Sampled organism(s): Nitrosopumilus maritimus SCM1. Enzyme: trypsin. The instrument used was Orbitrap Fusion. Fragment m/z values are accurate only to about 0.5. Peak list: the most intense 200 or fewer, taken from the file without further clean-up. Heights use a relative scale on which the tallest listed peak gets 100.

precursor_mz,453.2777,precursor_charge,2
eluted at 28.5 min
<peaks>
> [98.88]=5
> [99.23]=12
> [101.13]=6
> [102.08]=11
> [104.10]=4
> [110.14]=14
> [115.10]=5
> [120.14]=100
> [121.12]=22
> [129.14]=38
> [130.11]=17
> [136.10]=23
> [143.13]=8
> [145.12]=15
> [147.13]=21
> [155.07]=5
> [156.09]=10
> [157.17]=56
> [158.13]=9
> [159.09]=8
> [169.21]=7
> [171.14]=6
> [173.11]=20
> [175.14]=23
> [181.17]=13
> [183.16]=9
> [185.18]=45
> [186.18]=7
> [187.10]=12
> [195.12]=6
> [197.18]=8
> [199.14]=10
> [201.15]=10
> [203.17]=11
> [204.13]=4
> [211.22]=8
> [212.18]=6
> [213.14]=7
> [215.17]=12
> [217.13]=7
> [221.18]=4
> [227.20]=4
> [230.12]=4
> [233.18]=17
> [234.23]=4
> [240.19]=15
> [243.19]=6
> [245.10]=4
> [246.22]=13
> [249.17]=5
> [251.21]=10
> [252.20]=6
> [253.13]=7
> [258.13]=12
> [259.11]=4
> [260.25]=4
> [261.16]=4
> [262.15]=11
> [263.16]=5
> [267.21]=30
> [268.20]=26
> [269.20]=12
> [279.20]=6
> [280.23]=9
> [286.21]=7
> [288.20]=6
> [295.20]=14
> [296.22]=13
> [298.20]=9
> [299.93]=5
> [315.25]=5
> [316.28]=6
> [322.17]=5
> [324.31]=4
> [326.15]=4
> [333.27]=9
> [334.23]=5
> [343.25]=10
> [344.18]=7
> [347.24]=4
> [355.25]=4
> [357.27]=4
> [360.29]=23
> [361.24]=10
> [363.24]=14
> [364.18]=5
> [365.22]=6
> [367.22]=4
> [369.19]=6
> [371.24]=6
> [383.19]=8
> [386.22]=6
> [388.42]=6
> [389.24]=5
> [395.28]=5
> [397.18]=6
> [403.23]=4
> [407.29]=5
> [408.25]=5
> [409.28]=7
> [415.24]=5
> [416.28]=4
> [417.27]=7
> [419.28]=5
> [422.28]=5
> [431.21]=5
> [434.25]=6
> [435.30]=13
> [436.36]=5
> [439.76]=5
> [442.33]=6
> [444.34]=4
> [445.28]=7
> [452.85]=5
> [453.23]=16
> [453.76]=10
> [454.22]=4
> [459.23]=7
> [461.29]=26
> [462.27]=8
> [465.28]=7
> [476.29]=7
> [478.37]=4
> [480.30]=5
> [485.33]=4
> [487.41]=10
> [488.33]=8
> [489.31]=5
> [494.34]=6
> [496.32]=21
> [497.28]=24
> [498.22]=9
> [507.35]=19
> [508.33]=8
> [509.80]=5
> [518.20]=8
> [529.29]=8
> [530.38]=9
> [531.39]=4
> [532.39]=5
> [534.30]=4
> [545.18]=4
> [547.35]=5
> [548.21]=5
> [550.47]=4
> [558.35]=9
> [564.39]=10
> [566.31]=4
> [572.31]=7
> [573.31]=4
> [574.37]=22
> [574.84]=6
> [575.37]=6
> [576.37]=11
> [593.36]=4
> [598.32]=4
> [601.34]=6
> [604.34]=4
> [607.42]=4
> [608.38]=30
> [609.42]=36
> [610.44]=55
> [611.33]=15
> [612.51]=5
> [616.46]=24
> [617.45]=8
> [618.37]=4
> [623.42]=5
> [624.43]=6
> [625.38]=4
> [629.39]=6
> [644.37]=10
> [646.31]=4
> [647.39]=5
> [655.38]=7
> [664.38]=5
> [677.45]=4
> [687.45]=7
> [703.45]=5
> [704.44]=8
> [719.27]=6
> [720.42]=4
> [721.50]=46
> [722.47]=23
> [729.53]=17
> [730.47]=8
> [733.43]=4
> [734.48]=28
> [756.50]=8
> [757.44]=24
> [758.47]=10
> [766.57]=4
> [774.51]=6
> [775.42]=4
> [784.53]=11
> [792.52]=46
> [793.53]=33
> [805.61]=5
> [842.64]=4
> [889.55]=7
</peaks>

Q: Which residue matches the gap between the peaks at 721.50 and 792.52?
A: A difference of 71.02 is observed; it matches alanine (A), residue mass 71.04.

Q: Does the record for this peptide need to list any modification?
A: No, there is none to report.

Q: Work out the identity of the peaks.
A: immonium F (120.14) | a2 (157.17) | y6 (721.50) | y7 (792.52) | b2 (185.18) | y1-H2O (129.14) | y5 (608.38) | y6 M+1 (722.47) | y3 (360.29) | y1 (147.13) | y4 (507.35) | y2 (246.22) | y3-NH3 (343.25) | b3 (298.20) | b3-H2O (280.23) | y4 M+1 (508.33) | y7-H2O (774.51) | y6-H2O (703.45)

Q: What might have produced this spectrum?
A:
* IALTFNVK, 99%

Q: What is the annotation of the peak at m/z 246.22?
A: m/z 246.22 is labelled y2, which refers to the last 2 residues (VK), charge 1+.

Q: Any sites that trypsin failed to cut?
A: No site was missed.

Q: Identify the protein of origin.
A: Carbamoyl phosphate synthase arginine-specific large chain (Nmar_1085, A9A4K3), residues 813 to 820.

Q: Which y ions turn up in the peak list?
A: y1, y2, y3, y4, y5, y6 and y7.